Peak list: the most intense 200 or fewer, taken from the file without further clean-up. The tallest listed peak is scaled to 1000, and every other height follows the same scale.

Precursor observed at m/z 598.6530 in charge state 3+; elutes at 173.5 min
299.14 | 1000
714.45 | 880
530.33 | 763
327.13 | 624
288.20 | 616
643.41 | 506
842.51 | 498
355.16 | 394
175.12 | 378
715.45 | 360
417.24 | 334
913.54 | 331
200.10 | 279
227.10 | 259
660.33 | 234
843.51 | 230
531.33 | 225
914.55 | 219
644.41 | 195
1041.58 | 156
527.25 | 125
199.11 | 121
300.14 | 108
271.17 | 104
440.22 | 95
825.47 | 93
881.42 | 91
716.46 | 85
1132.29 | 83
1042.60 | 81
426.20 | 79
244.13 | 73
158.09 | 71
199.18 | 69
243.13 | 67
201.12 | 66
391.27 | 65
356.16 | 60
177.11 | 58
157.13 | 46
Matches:
1) YYLSPEQAQAILELR: 99%
Mods: none
Calculated mass: 1792.9359 Da
Cleavages seen: 11 of 14
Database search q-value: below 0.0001
Protein match: DNA gyrase subunit A (gyrA, P48372)
Residues: 449-463
Species: Pseudomonas aeruginosa
Neutral mass: 1792.937 Da
Order taken from the database: P5-Q7
Matched peaks:
- 158.09: y_1-17
- 175.12: y_1
- 199.11: internal PE-28
- 200.10: internal QA
- 201.12: internal LS
- 227.10: internal PE
- 243.13: internal LE
- 271.17: y_2-17
- 288.20: y_2
- 299.14: a_2
- 300.14: a_2 M+1
- 327.13: b_2
- 355.16: internal PEQ
- 356.16: internal PEQ M+1
- 417.24: y_3
- 426.20: internal PEQA
- 440.22: b_3
- 527.25: b_4
- 530.33: y_4
- 531.33: y_4 M+1
- 643.41: y_5
- 714.45: y_6
- 715.45: y_6 M+1
- 716.46: y_6 M+2
- 825.47: y_7-17
- 842.51: y_7
- 843.51: y_7 M+1
- 913.54: y_8
- 914.55: y_8 M+1

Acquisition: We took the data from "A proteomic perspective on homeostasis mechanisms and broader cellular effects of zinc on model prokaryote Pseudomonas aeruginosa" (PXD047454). Sample: Pseudomonas aeruginosa PAO1. Sample details: material: cells; medium: M9 minimal medium; time: 16 h (mid-log phase). Protein cleavage by trypsin. Measured on Q Exactive.